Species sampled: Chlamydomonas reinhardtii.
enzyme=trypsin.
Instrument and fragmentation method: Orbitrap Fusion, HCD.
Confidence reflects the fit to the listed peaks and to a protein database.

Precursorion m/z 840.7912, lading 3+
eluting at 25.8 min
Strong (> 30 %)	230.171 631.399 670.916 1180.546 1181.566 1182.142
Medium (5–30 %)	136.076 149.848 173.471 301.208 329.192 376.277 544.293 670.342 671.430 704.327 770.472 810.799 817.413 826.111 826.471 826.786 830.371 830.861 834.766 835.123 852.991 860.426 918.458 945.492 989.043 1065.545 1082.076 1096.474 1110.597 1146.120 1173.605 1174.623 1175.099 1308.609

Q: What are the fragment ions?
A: 376.277 [y1]; 631.399 [y4]; 670.916 [y10^2]; 989.043 [y15^2]; 1082.076 [y17^2]; 1110.597 [y18^2]; 301.208 [b1]; 544.293 [b4]; 704.327 [b5]; 817.413 [b6]; 918.458 [b7]; 1180.546 [b9]; 1308.609 [b10]; 945.492 [b15^2]; 770.472 [y5-NH3]; 835.123 [prec-NH3^3]; 230.171 [cleaved tag]

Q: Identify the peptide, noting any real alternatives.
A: (+229.16)-AGGEC(+57.02)LTFDQLALQRPTGK(+229.16)
Conf.: 0.99

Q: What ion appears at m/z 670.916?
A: Assignment for m/z 670.916: y10^2, i.e. the last 10 residues (QLALQRPTGK), charge 2+.